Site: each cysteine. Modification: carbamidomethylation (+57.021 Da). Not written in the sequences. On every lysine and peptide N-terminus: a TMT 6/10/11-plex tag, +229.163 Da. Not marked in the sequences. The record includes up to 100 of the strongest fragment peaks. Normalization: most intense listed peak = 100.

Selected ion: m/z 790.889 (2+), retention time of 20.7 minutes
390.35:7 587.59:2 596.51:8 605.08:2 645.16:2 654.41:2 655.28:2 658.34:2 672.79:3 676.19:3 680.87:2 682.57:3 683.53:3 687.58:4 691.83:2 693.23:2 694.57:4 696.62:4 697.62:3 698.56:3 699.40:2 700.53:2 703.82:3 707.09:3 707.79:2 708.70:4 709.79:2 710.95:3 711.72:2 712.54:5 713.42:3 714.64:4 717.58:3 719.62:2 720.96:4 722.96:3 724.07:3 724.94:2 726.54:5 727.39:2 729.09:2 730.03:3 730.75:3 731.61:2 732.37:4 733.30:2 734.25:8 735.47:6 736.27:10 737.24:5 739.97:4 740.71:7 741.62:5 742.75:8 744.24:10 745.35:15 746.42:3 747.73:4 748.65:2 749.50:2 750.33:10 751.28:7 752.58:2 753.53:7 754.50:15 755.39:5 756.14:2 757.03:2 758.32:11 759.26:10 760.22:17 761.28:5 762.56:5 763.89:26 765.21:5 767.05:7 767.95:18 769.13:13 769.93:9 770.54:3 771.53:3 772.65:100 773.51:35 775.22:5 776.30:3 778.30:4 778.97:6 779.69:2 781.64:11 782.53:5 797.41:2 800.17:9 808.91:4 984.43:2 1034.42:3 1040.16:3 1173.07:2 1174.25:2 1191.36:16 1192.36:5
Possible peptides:
* CPPSAGQTYSQR, 0.90
Modifications: only the fixed ones; From protein: Sacsin (SACS, Q9NZJ4); Residues: 4420-4431; Species: Homo sapiens; Observed mass: 1579.763 Da
Peaks accounted for: [(742.75, "b5")]

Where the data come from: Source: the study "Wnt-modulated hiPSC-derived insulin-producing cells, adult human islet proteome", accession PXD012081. Origin (species): Homo sapiens. Protease: trypsin. Acquisition details: instrument Orbitrap Fusion, fragmentation CID. MS2 resolution: low (0.5 m/z tolerance).